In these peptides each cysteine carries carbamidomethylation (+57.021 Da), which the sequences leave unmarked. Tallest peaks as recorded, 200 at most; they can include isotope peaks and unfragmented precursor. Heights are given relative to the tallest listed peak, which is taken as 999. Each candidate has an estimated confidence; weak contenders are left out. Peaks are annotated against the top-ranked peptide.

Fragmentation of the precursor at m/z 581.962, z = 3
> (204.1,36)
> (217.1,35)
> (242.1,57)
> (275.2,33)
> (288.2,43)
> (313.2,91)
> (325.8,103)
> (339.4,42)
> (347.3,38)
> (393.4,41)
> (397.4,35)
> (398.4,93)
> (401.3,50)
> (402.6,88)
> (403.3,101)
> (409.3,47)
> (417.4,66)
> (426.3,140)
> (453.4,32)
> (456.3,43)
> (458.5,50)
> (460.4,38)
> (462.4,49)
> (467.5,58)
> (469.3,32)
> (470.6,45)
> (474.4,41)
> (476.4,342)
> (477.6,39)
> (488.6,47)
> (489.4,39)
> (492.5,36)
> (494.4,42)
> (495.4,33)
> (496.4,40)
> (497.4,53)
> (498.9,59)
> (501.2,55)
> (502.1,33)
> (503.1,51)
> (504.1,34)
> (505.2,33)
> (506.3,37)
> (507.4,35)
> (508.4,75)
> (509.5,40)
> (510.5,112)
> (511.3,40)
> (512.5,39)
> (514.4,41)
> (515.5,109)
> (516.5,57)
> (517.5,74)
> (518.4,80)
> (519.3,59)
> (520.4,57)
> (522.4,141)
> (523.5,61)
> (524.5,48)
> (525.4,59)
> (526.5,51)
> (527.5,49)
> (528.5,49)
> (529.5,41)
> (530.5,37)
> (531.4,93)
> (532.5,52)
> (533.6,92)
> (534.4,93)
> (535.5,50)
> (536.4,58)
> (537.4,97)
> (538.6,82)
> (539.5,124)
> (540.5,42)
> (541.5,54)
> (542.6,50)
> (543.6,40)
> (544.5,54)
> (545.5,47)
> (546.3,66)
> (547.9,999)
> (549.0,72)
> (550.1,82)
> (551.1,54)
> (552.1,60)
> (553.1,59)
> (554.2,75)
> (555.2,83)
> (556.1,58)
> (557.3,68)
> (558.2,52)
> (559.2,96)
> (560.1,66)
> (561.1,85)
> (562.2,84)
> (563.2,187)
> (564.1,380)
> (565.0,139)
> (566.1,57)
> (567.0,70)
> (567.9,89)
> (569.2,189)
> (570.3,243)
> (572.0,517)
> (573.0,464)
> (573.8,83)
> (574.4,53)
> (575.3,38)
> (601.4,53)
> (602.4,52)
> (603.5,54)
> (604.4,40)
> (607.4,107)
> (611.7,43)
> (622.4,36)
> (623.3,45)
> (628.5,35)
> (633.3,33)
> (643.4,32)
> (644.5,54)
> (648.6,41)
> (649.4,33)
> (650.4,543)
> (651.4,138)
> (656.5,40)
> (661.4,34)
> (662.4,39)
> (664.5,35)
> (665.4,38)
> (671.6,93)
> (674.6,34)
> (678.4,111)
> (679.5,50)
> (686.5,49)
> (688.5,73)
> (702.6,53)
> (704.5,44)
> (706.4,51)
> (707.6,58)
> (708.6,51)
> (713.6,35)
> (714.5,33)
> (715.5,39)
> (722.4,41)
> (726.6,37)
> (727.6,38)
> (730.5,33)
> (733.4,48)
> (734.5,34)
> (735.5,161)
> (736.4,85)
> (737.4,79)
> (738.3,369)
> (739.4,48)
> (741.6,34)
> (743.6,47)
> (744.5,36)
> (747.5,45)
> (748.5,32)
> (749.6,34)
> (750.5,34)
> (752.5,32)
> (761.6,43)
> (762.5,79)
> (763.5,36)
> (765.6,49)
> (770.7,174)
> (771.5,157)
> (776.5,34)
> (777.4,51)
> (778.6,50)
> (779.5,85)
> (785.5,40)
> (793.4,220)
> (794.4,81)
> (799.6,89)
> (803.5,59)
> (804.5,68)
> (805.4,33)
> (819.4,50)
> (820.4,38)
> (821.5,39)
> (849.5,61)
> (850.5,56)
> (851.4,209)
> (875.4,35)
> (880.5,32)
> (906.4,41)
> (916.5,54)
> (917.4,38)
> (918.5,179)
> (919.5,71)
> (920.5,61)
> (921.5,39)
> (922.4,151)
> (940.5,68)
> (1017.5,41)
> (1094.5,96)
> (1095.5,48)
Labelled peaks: 547.9 (y10²⁺), 650.4 (b6), 476.4 (b9²⁺), 793.4 (y7), 735.5 (b13²⁺), 522.4 (b5), 651.4 (b6 isotope), 678.4 (y6), 607.4 (b11²⁺), 325.8 (b6²⁺), 403.3 (y4), 1094.5 (y10), 671.6 (b12²⁺), 531.4 (y5), 799.6 (b15²⁺), 402.6 (b8²⁺), 794.4 (y7 isotope), 940.5 (y8), 804.5 (b8), 523.5 (b5 isotope), 679.5 (y6 isotope), 1095.5 (y10 isotope), 409.3 (b4), 747.5 (b7), 204.1 (y2), 805.4 (b8 isotope), 275.2 (y3)
Proposed sequence: SHLALQPGFDFQQAGK 99%
Chemical formula: C79H118N22O23 | Monoisotopic mass: 1742.8740 Da | Matched intensity: 25% | Bond coverage: 12 of 15 | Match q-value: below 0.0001 | Residues the ladder does not order: S1-A4

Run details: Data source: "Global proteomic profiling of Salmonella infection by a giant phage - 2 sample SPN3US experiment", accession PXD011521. The peptides result from digestion with trypsin. MS instrument: LTQ Orbitrap Velos. MS2 resolution: low (0.5 m/z tolerance).